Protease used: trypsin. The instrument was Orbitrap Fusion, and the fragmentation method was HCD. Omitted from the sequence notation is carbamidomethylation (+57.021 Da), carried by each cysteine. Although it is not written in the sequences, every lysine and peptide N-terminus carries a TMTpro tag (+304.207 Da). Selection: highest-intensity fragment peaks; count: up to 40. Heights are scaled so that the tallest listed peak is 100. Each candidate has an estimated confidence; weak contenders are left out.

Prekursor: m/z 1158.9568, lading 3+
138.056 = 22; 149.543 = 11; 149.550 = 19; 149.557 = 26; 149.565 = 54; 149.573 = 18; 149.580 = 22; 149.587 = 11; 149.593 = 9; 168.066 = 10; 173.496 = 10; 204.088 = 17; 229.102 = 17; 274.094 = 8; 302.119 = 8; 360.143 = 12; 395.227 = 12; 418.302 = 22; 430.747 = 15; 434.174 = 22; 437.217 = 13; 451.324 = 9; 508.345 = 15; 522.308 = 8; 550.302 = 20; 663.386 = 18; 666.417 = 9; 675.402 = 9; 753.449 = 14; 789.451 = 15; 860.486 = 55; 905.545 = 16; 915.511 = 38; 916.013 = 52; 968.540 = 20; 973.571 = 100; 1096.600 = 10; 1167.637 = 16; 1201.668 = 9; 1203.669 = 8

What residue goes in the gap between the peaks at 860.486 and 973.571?
With a residue mass of 113.084, leucine or isoleucine (L/I) matches the gap of 113.085.

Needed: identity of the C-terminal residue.
Lysine (K)

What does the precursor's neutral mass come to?
3473.849 Da [(m/z − 1.00728) × 3].

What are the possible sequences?
IQENALPMMLAEPPQNLIAQSQSGTGK [0.99]

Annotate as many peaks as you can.
451.324 = y_1, 508.345 = y_2, 666.417 = y_4, 753.449 = y_5, 968.540 = y_7, 1096.600 = y_8, 1167.637 = y_9, 915.511 = y_15 2+, 418.302 = b_1, 675.402 = b_3, 789.451 = b_4, 860.486 = b_5, 973.571 = b_6, 1201.668 = b_8, 229.102 = int(PM), 360.143 = int(PMM), 437.217 = int(PPQN), 550.302 = int(PPQNL), 663.386 = int(PPQNLI), 916.013 = y_15 2+ M+1

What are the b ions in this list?
b1, b3, b4, b5, b6 and b8.